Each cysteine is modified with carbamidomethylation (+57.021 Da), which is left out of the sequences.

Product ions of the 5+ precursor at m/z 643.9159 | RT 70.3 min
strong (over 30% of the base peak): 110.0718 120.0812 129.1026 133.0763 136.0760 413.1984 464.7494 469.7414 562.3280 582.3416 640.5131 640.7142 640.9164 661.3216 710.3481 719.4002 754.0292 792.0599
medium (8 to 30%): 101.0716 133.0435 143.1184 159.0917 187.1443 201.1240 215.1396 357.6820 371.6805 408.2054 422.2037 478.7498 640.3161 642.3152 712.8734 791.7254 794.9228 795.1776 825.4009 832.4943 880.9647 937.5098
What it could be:
#1 HDKTPYTIMFGPDKCGEDYKLHFIFR (0.90)
Modified residues: only the fixed ones | Chemical formula: C148H215N37O40S2 | Theoretical neutral mass: 3214.5368 Da | Precursor mass error: +1.9 ppm | Source protein: Calnexin (CANX, P27824) | Neutral mass: 3214.543 Da
Matched peaks:
mz,ion
710.3481,y17(3+)
661.3216,y16(3+)
120.0812,immonium F
754.0292,y18(3+)
136.0760,immonium Y
110.0718,immonium H
562.3280,y8(2+)
792.0599,y19(3+) M+1
719.4002,y5
640.5131,precursor-17(5+)
640.7142,precursor-17(5+) M+1
582.3416,y4
413.1984,b7-18(2+)
469.7414,b8-18(2+)
640.9164,precursor-17(5+) M+2
187.1443,int(TI-28)
825.4009,y20(3+)
478.7498,b8(2+)
642.3152,y15(3+)
832.4943,y6
791.7254,y19(3+)
640.3161,precursor-18(5+)
712.8734,y11(2+)
133.0435,immonium C(cam)
215.1396,int(TI)
422.2037,b7(2+)
371.6805,b6(2+)

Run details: Organism of origin: Homo sapiens. Conditions of this sample: extract: K-GG peptide immunoprecipitation. Precursor fragmentation: HCD.